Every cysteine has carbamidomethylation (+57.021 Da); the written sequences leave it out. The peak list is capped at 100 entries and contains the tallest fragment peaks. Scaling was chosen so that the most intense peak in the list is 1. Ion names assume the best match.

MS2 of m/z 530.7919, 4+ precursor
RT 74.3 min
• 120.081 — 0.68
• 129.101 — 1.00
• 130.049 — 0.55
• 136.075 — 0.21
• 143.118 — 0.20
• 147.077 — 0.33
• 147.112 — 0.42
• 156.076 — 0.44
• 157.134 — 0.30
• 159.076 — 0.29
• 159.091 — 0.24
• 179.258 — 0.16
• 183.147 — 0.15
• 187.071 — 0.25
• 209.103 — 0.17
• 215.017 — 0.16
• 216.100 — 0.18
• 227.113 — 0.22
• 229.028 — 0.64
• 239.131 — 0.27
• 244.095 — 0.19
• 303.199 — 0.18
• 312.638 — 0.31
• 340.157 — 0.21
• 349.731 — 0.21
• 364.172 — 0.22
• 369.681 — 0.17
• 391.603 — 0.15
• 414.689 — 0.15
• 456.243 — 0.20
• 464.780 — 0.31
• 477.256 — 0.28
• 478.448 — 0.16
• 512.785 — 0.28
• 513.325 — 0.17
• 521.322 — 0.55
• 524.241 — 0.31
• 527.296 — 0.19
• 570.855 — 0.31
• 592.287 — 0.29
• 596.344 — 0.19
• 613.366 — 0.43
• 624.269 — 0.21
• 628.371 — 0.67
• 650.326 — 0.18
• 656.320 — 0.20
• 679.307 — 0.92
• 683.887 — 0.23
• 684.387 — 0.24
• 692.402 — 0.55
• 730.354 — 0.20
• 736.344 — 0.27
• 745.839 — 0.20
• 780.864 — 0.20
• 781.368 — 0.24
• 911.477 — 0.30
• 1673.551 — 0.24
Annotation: y1 +K 147.112, y3 +GV 303.199, y9++ 464.780, y10++ +I 521.322, y11++ +V 570.855, y12++ +D 628.371, y13++ +Q 692.402, b5 624.269, b5++ 312.638, y1-H2O 129.101, y13-NH3++ 683.887, b13-NH3++ 730.354, int(LQDV) 456.243, y13-NH3++ M+1 684.387
Peptide matches: {"KHQDDLQDVIGRAVEIGVK": "90%"}
Mods: none | Calculated mass: 2119.1386 Da | Precursor error: -0.0 ppm | Share of listed intensity explained: 31% | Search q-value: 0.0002 | Protein match: Deoxyribonuclease TATDN1 (TATDN1, Q6P1N9) | Organism: Homo sapiens | Precursor neutral mass: 2119.138 Da

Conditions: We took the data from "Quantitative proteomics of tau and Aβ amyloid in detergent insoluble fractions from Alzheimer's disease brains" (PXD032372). Taxon: Homo sapiens. Sample conditions: material: frontal cortex; clinical group: Alzheimer's disease. Digestion: Lys-N. The mass spectrometer used was Orbitrap Eclipse, with HCD as the fragmentation method.